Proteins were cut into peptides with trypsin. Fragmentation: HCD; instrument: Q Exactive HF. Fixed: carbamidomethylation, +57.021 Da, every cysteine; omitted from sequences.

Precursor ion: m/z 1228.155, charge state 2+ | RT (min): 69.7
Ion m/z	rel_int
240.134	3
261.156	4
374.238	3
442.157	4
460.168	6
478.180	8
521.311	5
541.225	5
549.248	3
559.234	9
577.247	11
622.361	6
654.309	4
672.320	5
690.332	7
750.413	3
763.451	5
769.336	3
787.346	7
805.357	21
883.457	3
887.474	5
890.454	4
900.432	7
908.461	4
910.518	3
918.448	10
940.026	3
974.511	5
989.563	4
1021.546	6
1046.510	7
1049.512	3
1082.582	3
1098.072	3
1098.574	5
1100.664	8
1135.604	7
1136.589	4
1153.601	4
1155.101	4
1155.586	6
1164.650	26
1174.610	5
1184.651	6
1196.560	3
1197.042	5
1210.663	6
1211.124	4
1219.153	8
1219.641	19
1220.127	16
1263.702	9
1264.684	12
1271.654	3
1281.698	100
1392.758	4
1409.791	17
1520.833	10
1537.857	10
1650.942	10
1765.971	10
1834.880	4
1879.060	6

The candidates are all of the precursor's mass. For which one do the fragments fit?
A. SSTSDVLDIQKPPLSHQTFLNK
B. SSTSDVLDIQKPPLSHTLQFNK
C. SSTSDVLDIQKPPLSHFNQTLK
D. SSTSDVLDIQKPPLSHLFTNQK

Pick A, SSTSDVLDIQKPPLSHQTFLNK. Matched fragment ions of the b and y series: 26 for A, 23 for B, 21 for C and 21 for D.

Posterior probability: 99%
Labelled peaks: y2 at 261.156; y3 at 374.238; b5-H2O at 460.168; b5 at 478.180; y4 at 521.311; b6-H2O at 559.234; b6 at 577.247; y5 at 622.361; b7-H2O at 672.320; b7 at 690.332; y6 at 750.413; b8-H2O at 787.346; b8 at 805.357; y7 at 887.474; a9 at 890.454; b9-H2O at 900.432; b17-H2O 2+ at 908.461; b9 at 918.448; y16 2+ at 940.026; y8 at 974.511; y17 2+ at 989.563; b10 at 1046.510; b20 2+ at 1098.072; b20 2+ isotope at 1098.574; b21 2+ at 1155.101; b11 at 1174.610; y10 at 1184.651; precursor-H2O 2+ at 1219.153; precursor-NH3 2+ at 1219.641; y11-H2O at 1263.702; y11-NH3 at 1264.684; b12 at 1271.654; y11 at 1281.698; y12-NH3 at 1392.758; y12 at 1409.791; y13-NH3 at 1520.833; y13 at 1537.857; y14 at 1650.942; y15 at 1765.971; y16 at 1879.060